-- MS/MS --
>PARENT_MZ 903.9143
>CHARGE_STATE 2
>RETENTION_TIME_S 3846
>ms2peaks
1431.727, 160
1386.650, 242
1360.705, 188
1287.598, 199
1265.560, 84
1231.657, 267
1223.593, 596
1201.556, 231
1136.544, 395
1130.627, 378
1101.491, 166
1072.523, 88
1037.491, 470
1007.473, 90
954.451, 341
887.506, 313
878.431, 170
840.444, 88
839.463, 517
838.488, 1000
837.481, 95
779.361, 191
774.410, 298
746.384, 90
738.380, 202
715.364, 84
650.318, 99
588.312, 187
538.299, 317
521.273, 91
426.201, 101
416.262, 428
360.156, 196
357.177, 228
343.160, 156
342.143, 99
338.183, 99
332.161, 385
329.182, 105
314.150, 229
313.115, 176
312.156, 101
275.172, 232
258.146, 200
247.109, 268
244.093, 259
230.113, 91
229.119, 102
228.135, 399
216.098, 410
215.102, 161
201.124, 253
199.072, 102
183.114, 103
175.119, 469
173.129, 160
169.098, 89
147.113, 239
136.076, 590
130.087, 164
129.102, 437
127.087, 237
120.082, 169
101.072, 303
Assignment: AGVEYSVM[+15.9949]DTAESLYR
P(correct): 0.99
Also possible: n/a
PTMs: oxidation on M8
Elemental formula: C77H119N19O29S
Matched intensity: 32%
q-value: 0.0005
Protein's organism: Phaeodactylum tricornutum
Observed mass: 1805.814 Da
Peak annotations: 101.072: a2; 136.076: imm(Y); 175.119: y1; 228.135: b3; 329.182: a4; 338.183: y2; 357.177: b4; 521.273: y4-NH3; 538.299: y4; 650.318: y5-NH3; 738.380: y6; 954.451: y8; 1037.491: y9-CH4SO; 1101.491: y9; 1223.593: y11-CH4SO; 1287.598: y11; 1386.650: y12-CH4SO

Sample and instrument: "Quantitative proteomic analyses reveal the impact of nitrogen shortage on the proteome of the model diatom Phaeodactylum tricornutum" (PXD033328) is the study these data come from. The material is from Phaeodactylum tricornutum. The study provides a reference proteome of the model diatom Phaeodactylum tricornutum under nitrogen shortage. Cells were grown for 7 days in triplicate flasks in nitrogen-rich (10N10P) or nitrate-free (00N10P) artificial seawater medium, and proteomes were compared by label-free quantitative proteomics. Sample details: strain: Pt1 CCMP2561; material: cells; time: 7 days. Peptides were generated by digestion with trypsin. Acquisition: HCD on Q Exactive HF.